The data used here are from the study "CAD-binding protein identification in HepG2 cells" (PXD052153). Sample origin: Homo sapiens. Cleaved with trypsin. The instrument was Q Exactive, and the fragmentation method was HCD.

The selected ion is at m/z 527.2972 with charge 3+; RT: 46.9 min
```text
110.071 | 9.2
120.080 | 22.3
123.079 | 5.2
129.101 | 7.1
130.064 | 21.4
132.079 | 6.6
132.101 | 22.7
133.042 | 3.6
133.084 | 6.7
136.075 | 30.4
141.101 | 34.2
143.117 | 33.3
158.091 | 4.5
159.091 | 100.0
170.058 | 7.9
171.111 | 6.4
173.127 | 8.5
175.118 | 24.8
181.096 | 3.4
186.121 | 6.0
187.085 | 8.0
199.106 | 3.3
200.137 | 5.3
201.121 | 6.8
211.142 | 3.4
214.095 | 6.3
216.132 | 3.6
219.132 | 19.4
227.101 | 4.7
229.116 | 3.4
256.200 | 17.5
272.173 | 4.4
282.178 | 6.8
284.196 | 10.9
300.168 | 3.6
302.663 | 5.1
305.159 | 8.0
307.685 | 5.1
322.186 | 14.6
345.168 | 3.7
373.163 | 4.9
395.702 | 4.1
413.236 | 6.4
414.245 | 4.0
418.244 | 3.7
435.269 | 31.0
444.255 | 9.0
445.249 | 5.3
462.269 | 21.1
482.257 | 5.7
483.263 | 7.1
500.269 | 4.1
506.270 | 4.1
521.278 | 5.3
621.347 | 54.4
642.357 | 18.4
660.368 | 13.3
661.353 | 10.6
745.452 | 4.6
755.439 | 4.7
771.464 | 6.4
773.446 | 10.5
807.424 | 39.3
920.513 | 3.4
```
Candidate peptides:
- [Carbamidomethyl]-KIYPTIWWLFR	0.80
- K[Carbamidomethyl]IYPTIWWLFR	0.10
Protein's organism: Homo sapiens; Precursor neutral mass: 1578.870 Da
Identified fragments for the leading candidate: {"159.091": "imm(W)", "621.347": "y4", "807.424": "y5", "141.101": "b2-H2O++", "435.269": "y3", "136.075": "imm(Y)", "175.118": "y1", "120.080": "imm(F)", "462.269": "b3", "642.357": "b5-H2O", "322.186": "y2", "660.368": "b5", "773.446": "b6", "444.255": "b3-H2O", "305.159": "y2-NH3", "282.178": "b2-NH3", "171.111": "int(PT-CO)", "186.121": "b1", "302.663": "y4-NH3++", "373.163": "int(WW)", "755.439": "b6-H2O", "745.452": "a6", "158.091": "y1-NH3", "272.173": "int(IW-CO)", "395.702": "y5-NH3++", "345.168": "int(WW-CO)", "418.244": "y3-NH3", "300.168": "int(IW)", "920.513": "y6", "181.096": "int(PT-H2O)", "199.106": "int(PT)"}